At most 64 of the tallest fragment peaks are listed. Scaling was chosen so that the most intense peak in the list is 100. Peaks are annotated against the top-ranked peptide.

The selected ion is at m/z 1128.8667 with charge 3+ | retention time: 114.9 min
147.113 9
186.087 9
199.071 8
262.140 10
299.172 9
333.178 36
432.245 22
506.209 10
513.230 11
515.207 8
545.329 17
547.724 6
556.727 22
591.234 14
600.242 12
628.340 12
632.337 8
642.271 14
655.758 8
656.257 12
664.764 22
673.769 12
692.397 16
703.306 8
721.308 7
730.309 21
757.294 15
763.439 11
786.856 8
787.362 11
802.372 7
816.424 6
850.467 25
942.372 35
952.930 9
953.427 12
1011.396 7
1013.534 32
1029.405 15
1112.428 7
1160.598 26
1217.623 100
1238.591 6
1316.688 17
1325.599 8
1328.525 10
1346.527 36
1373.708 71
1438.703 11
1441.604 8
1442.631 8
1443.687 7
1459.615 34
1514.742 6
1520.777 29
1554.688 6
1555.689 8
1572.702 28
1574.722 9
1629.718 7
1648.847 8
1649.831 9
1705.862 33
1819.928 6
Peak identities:
- y1 +K, 147.11
- y2 +D, 262.14
- y3 +A, 333.18
- y4 +V, 432.25
- y5 +L, 545.33
- y6 +F, 692.40
- y7 +A, 763.44
- y8 +S, 850.47
- y9 +Y, 1013.53
- y10 +F, 1160.60
- y11 +G, 1217.62
- y12 +V, 1316.69
- y13 +G, 1373.71
- y14 +F, 1520.78
- y15 +Q, 1648.85
- y16 +G, 1705.86
- int(GQ), 186.09
- int(IGQ), 299.17
Interpretation: (+43.01)-M(+15.99)TEAQEDGQSTSELIGQFGVGFYSAFLVADK
Estimated probability: 0.90
Modified residues: carbamylation on the N-terminus and oxidation on M1 | Elemental formula: C148H222N36O53S | Theoretical neutral mass: 3383.5504 Da | Error: +8.2 ppm | Intensity explained: 46% | Bonds covered: 16 of 30 | Observed mass: 3383.578 Da | Stretches of unproven order: M1-I15

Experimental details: Taxon: Homo sapiens. Recorded for this sample: strain: NB4; material: cells; medium: RPMI-1640; method: label-free nanoLC-MS/MS, Q Exactive, Top10 HCD. Digest: trypsin. Dissociation method: HCD.